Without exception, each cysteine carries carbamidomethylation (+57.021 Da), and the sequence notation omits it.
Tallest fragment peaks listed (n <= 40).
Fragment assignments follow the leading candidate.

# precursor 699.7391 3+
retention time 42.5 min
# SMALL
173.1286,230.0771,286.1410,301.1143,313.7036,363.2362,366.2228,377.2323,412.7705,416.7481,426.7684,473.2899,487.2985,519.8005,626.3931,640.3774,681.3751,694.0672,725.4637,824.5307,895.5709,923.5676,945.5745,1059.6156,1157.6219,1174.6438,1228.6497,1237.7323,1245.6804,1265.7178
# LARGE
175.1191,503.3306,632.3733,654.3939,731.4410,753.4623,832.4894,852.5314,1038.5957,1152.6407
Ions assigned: y7 = 832.4894, b7 = 753.4623, y6 = 731.4410, b8 = 852.5314, y5 = 632.3733, b11 = 1152.6407, b6 = 654.3939, b10 = 1038.5957, y1 = 175.1191, y4 = 503.3306, y8 = 945.5745, y11 = 1245.6804, y10 = 1174.6438, y9 = 1059.6156, b9 = 923.5676, y7(2+) = 416.7481, a8 = 824.5307, a7 = 725.4637, b8(2+) = 426.7684, b10(2+) = 519.8005, y11-NH3 = 1228.6497, int ADN = 301.1143, parent-NH3(3+) = 694.0672, int VAD = 286.1410, y10-NH3 = 1157.6219, int DN = 230.0771, a12 = 1237.7323, b7(2+) = 377.2323, y6(2+) = 366.2228, b12 = 1265.7178, y8(2+) = 473.2899, a9 = 895.5709
Top candidate: LIRDGVVVADNLTVESLKR
Match probability: 0.99
PTMs: none; Formula: C91H161N27O29; Cleavages seen: 11 of 18; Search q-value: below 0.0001; Protein's organism: Frankia alni; Precursor neutral mass: 2096.195 Da; Order not fixed by the main ion series: L1-V6, S16-K18

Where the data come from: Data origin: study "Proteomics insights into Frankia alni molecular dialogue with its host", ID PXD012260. The sample analysed here came from Frankia alni ACN14a. Digestion of the proteins employed trypsin. Acquisition was done on Q Exactive.